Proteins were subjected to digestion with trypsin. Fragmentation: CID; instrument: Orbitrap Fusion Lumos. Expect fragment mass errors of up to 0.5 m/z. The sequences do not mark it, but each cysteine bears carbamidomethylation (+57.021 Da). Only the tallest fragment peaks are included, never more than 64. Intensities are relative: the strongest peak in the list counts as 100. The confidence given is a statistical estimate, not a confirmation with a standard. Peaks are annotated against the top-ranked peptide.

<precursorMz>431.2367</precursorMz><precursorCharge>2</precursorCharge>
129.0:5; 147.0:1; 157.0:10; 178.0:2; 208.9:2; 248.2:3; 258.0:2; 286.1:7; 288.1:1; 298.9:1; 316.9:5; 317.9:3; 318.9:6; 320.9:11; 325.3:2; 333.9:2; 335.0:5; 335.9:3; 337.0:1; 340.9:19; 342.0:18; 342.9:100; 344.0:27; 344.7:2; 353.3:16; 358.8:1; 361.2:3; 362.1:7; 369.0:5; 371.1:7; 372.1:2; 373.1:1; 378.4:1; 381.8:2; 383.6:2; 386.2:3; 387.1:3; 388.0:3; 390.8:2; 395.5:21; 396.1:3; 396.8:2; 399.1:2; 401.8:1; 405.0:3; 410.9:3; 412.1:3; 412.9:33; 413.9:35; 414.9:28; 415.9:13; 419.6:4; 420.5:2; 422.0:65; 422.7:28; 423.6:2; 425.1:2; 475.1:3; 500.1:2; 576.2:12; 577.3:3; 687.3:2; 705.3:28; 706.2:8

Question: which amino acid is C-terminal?
It is lysine (K).

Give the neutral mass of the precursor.
860.459 Da, i.e. (m/z − 1.00728) × 2.

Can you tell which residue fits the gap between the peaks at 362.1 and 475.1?
Taking the difference yields 113.0, in agreement with leucine or isoleucine (L/I), residue mass 113.1.

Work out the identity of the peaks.
147.0 y1; 248.2 y2; 362.1 y3; 475.1 y4; 576.2 y5; 705.3 y6; 353.3 y6 2+; 157.0 b2; 286.1 b3; 387.1 b4; 422.0 p-H2O 2+; 577.3 y5 isotope; 706.2 y6 isotope

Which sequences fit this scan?
GVETINTK
Match probability: 99%

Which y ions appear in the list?
y1, y2, y3, y4, y5 and y6.